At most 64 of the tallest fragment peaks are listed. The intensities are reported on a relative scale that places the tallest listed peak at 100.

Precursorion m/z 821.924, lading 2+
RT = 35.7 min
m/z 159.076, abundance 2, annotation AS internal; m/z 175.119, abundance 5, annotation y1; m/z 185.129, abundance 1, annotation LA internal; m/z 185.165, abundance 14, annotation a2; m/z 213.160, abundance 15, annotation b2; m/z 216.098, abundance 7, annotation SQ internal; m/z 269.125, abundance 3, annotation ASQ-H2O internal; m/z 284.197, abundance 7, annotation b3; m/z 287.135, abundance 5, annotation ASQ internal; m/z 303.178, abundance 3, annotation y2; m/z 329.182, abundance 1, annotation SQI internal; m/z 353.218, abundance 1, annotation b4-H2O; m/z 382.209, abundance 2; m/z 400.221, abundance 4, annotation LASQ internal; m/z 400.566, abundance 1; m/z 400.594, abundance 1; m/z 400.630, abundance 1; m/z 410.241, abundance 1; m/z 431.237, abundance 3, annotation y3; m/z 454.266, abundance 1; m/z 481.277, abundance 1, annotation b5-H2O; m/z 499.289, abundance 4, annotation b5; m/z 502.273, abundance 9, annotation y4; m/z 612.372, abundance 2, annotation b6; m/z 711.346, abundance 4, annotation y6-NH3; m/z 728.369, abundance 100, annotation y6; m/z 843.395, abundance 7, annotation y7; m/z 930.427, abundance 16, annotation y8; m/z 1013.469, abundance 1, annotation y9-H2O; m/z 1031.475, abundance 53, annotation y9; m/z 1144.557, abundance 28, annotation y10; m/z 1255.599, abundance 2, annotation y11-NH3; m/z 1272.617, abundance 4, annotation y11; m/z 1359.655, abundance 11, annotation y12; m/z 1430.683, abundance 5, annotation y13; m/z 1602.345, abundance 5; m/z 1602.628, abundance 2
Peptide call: VLASQITSDPEAQQR
Assignment confidence: 0.99
PTMs: none; Formula: C68H115N21O26; Calculated monoisotopic mass: 1641.8322 Da; Cleavages seen: 12 of 14; Residues whose order the peaks leave open: V1-L2, P10-E11

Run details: The sample was prepared from Schistosoma mansoni. Sample conditions: material: esophageal fragment; time: adult, 45 days after mouse infection. Digestion: trypsin.